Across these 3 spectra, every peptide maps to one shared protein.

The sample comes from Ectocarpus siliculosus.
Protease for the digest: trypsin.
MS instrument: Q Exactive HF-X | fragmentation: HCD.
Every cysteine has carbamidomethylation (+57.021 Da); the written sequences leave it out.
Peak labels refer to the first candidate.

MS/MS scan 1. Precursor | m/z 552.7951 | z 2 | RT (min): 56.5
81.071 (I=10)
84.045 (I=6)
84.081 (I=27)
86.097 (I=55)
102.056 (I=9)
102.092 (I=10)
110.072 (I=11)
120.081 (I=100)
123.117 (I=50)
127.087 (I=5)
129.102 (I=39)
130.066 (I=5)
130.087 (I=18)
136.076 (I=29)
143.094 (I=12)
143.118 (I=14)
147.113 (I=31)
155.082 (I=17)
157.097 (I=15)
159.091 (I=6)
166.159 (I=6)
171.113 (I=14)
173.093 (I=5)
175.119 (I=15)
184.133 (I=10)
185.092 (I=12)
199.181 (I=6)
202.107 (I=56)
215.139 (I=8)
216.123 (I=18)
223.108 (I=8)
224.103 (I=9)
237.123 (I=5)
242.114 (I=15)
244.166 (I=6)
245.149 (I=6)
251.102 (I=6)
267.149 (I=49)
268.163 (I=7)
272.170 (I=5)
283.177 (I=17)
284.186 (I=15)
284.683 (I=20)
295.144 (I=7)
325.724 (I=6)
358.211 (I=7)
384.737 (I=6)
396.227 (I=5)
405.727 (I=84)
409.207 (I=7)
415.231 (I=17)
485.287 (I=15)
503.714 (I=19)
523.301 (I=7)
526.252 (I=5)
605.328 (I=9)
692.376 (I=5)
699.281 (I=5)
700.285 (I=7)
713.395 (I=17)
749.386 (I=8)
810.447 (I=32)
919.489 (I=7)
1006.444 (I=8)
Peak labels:
m/z 84.05: immonium Q-17
m/z 84.08: immonium K-17
m/z 86.10: immonium L/I
m/z 120.08: immonium F
m/z 129.10: y1-18
m/z 130.09: y1-17
m/z 147.11: y1
m/z 267.15: a2
m/z 268.16: internal-PGL
m/z 295.14: b2
m/z 358.21: y4
m/z 396.23: internal-PGLQ
m/z 405.73: y9^2
m/z 415.23: y5
m/z 713.40: y8
m/z 810.45: y9
Shortlist:
1) FFPGLQGPGGK, probability 99%

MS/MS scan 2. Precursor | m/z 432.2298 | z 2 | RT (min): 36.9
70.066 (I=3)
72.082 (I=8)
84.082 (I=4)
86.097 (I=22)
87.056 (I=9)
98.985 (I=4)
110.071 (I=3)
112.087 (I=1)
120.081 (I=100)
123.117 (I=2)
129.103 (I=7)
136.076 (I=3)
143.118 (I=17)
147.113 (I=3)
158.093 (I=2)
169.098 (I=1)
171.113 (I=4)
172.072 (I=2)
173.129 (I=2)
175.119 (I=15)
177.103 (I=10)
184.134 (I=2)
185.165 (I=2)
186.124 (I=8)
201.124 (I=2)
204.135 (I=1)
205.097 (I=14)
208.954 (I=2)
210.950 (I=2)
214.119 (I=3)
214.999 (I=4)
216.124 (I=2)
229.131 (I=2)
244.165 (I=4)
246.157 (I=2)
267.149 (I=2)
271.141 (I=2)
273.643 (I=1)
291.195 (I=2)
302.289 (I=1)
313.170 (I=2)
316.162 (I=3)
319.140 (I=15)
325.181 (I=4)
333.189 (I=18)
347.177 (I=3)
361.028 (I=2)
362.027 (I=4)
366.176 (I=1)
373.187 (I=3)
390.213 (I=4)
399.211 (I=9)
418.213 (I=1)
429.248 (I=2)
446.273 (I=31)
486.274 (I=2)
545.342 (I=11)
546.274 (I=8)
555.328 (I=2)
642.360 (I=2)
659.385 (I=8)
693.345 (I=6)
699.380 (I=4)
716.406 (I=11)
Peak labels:
m/z 86.10: immonium L/I
m/z 110.07: immonium H
m/z 112.09: immonium R-17
m/z 120.08: immonium F
m/z 143.12: a2
m/z 158.09: y1-17
m/z 171.11: b2
m/z 175.12: y1
m/z 273.64: y4^2
m/z 347.18: y5^2
m/z 399.21: y3
m/z 546.27: y4
m/z 693.35: y5
Shortlist:
1) GLFFSHR, probability 90%
Likely interfering peptide: FGNVISAR, 2+, precursor 432.24. Ions: b2 205.10, y2 246.16, b3 319.14, y3 333.19, y4 446.27, y5 545.34, y6 659.39, y7 716.41

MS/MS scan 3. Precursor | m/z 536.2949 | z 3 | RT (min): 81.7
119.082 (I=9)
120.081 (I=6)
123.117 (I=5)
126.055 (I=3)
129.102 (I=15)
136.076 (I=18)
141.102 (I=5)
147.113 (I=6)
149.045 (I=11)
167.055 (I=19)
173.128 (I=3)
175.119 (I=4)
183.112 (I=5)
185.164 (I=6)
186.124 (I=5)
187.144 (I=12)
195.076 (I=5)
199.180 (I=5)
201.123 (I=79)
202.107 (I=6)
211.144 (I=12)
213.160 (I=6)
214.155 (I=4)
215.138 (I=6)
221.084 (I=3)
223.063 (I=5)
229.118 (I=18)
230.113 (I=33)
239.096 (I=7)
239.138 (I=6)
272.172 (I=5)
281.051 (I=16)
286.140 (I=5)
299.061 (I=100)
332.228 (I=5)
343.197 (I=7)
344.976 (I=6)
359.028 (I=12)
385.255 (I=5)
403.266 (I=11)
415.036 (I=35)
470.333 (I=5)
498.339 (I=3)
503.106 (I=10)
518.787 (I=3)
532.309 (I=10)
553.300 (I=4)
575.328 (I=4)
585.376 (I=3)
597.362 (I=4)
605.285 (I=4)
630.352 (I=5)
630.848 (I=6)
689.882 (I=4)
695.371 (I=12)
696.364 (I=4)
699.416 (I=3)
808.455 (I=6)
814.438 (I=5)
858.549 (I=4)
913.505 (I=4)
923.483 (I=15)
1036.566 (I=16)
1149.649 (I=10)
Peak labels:
m/z 129.10: y1-18
m/z 136.08: immonium Y
m/z 147.11: y1
m/z 201.12: a2
m/z 229.12: b2
m/z 332.23: y3
m/z 343.20: internal-LTQ
m/z 385.26: y4-18
m/z 403.27: y4
m/z 518.79: y9^2
m/z 532.31: y5
m/z 553.30: b5-18
m/z 575.33: y10^2
m/z 630.35: y11-18^2
m/z 630.85: y11-17^2
m/z 689.88: y12^2
m/z 695.37: y6
m/z 808.46: y7
m/z 923.48: y8
m/z 1036.57: y9
m/z 1149.65: y10
Shortlist:
1) DLTQILDLYEAGKK, probability 99%

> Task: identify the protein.
Tryptophan--tRNA ligase, cytoplasmic (TrpRS, D8LNT5).

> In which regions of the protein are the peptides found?
GLFFSHR (265-271), DLTQILDLYEAGKK (272-285), FFPGLQGPGGK (467-477).

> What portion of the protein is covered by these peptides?
Coverage 5% (32/609 residues).